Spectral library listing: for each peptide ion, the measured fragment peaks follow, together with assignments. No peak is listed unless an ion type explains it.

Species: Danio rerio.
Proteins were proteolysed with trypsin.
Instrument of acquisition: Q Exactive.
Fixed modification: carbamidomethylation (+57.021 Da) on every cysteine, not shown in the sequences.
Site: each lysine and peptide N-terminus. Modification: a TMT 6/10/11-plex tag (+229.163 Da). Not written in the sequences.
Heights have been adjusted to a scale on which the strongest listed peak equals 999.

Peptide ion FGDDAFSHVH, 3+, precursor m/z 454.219
110.072 837 Imm-H
120.081 999 Imm-F
156.077 337 y1
225.099 425 SH internal
230.170 568 tag ion
237.134 57 y2-H2O
255.146 145 y2
324.167 161 SHV internal
354.157 122 FSH-H2O internal
372.167 130 FSH internal
377.239 140 b1
434.261 145 b2
479.238 56 y4
549.288 296 b3
664.315 671 b4
Confidence: 99%

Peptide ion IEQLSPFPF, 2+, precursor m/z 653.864
230.171 367 tag ion
263.139 999 y2
472.298 418 b2
600.353 629 b3
713.440 252 b4
782.455 271 b5-H2O
Confidence: 98%